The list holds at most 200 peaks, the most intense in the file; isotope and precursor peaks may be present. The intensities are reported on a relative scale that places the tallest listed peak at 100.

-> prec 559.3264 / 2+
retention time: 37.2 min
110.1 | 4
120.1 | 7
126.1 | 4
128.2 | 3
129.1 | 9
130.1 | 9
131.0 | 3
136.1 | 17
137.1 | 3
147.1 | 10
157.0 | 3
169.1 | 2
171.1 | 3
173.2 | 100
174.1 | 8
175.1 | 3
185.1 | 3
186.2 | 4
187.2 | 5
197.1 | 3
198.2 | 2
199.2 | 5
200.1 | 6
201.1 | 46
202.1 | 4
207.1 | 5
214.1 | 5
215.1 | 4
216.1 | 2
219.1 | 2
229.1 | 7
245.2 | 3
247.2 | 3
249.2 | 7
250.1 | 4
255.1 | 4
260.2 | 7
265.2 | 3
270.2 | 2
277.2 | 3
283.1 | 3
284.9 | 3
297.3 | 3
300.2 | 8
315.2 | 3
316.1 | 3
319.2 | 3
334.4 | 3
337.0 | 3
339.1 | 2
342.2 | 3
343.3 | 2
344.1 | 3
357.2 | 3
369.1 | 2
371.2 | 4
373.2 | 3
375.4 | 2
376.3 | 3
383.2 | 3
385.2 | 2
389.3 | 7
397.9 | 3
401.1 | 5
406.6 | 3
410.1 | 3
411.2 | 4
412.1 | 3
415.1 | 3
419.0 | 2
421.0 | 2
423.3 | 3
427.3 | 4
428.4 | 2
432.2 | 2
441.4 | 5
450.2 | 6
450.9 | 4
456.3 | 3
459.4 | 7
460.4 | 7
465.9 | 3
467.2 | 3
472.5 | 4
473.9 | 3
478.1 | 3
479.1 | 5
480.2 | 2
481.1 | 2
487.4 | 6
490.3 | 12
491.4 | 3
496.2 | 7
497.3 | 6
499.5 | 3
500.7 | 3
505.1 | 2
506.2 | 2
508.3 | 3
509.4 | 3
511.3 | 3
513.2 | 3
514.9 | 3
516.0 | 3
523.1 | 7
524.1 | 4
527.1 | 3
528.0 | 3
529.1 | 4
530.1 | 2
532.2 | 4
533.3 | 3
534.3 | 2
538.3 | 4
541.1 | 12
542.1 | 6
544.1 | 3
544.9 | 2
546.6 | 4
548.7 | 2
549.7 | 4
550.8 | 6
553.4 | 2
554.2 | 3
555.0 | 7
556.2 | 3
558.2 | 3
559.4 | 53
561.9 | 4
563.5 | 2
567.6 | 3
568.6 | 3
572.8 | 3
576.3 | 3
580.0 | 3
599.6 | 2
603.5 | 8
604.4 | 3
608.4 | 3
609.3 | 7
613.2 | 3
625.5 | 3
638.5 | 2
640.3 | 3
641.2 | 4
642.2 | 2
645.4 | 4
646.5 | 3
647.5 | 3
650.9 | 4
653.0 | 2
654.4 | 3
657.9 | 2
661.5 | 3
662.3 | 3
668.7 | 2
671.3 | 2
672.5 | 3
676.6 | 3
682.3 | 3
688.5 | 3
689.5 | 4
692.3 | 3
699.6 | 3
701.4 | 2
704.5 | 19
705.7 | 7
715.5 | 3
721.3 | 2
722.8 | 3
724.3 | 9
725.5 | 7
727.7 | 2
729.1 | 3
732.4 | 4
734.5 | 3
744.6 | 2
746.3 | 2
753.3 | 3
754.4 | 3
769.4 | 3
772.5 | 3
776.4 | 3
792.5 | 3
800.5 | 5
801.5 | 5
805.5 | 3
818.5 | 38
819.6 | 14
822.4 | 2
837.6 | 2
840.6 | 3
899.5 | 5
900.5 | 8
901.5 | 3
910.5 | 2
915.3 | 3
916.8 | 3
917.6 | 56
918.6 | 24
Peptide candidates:
1. SIVNTLTEIK (prob. 0.99)
PTMs: none; Elemental formula: C49H88N12O17; Monoisotopic mass: 1116.6390 Da; Matched intensity: 36%; Cleavages seen: 8 of 9; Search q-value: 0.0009; Source protein: Cytochrome b5 (Ccel_0362, B8I5T0); Protein positions: 150-159; Specificity: one end was not made by the enzyme; Stretches of unproven order: S1-I2
Fragment annotation: 129.1 -> y1-H2O; 130.1 -> y1-NH3; 147.1 -> y1; 173.2 -> a2; 201.1 -> b2; 260.2 -> y2; 300.2 -> b3; 389.3 -> y3; 490.3 -> y4; 491.4 -> y4+i; 603.5 -> y5; 604.4 -> y5+i; 704.5 -> y6; 705.7 -> y6+i; 818.5 -> y7; 819.6 -> y7+i; 900.5 -> y8-NH3; 901.5 -> y8-NH3+i; 917.6 -> y8; 918.6 -> y8+i

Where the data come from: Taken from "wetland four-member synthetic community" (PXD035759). Recorded for this sample: organism: Ruminiclostridium cellulolyticum + Desulfovibrio vulgaris + Methanospirillum hungatei + Methanosaeta concilii; strain: H10 + Hildenborough + JF-1 + GP6; material: cells (quad-culture cell pellet); medium: modified VM medium with 10 g/L cellulose. enzyme=trypsin. The spectra come from LTQ Orbitrap Elite, and fragmentation was by HCD. Fragments were measured at unit resolution, so match them within 0.5 m/z.